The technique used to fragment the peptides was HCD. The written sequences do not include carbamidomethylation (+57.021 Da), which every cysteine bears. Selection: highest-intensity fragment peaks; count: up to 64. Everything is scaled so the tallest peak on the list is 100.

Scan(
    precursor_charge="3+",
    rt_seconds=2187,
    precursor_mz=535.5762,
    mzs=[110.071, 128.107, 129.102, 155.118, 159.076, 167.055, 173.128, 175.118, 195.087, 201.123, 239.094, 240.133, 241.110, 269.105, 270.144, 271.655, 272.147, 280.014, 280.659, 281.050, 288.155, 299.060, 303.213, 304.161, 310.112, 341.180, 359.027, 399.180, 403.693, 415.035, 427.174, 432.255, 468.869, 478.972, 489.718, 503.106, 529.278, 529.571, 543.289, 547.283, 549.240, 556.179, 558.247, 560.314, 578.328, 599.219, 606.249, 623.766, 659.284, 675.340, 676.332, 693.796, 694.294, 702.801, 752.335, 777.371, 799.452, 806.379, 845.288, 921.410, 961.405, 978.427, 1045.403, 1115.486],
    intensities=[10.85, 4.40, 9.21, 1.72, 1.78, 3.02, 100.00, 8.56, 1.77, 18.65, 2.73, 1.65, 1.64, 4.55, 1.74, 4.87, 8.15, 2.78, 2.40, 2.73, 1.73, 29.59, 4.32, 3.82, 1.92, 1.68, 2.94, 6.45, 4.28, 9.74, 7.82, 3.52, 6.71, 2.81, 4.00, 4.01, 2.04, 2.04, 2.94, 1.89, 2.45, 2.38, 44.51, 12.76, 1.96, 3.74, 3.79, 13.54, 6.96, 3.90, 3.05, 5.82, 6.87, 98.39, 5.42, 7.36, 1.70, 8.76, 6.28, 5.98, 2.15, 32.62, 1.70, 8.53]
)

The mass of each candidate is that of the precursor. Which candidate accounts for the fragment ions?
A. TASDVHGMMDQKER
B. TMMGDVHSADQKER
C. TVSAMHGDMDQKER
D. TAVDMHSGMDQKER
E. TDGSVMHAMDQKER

Choice C (TVSAMHGDMDQKER). Number of matched b and y ions: 10 for A, 8 for B, 20 for C, 10 for D and 10 for E.

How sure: firm
Annotated peaks: 110.071 H immonium, 159.076 SA internal, 173.128 a2, 175.118 y1, 195.087 HG internal, 201.123 b2, 241.110 MH-CO internal, 269.105 MH internal, 270.144 b3-H2O, 271.655 y4-H2O++, 272.147 y4-NH3++, 280.659 y4++, 288.155 b3, 304.161 y2, 310.112 HGD internal, 341.180 b4-H2O, 403.693 y6++, 427.174 SAMH internal, 432.255 y3, 468.869 y12+++, 489.718 y8++, 529.571 prec-H2O+++, 543.289 y4-NH3, 549.240 y9-H2O++, 558.247 y9++, 560.314 y4, 623.766 y10++, 659.284 y11++, 675.340 y5, 693.796 y12-H2O++, 694.294 y12-NH3++, 702.801 y12++, 752.335 y13++, 806.379 y6, 921.410 y7, 961.405 y8-NH3, 978.427 y8, 1045.403 b10, 1115.486 y9